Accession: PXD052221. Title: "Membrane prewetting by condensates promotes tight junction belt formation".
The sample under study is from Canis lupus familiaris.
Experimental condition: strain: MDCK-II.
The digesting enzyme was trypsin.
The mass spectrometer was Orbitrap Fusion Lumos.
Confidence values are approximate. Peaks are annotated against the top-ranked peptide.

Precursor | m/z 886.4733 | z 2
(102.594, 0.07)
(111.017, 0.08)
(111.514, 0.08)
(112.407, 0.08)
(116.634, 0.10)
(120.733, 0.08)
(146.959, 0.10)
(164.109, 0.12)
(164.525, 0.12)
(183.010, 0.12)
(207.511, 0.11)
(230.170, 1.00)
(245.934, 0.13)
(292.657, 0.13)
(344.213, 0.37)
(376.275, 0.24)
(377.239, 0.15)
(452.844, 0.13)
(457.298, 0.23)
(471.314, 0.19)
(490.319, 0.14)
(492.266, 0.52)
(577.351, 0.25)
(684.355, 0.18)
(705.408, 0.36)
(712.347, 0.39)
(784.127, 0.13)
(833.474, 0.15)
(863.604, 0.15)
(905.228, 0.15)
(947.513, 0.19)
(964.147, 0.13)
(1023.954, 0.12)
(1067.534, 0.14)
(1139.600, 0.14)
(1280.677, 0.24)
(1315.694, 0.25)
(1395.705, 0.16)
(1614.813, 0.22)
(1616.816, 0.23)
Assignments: y1 +K[+229.1629] at 376.275 | y2 +N at 490.319 | y3 +S at 577.351 | y5 +GA at 705.408 | y6 +Q at 833.474 | y7 +N at 947.513 | y10 +GYL at 1280.677 | y11 +D at 1395.705 | b1 +[+229.1629]-F at 377.239 | b2 +D at 492.266 | b4 +GY at 712.347 | b7 +LNQ at 1067.534 | a4 at 684.355 | tag ion at 230.170
Likeliest peptide: [+229.1629]-FDGYLNQGASNK[+229.1629] (0.99)
PTMs: a TMT 6/10/11-plex tag on the N-terminus and a TMT 6/10/11-plex tag on K12; Elemental formula: C73[13C]8H124N18[15N]2O24; Calculated mass: 1770.9306 Da; Precursor error: +0.8 ppm; Matched intensity: 52%; Bonds covered: 9 of 11; Observed mass: 1770.932 Da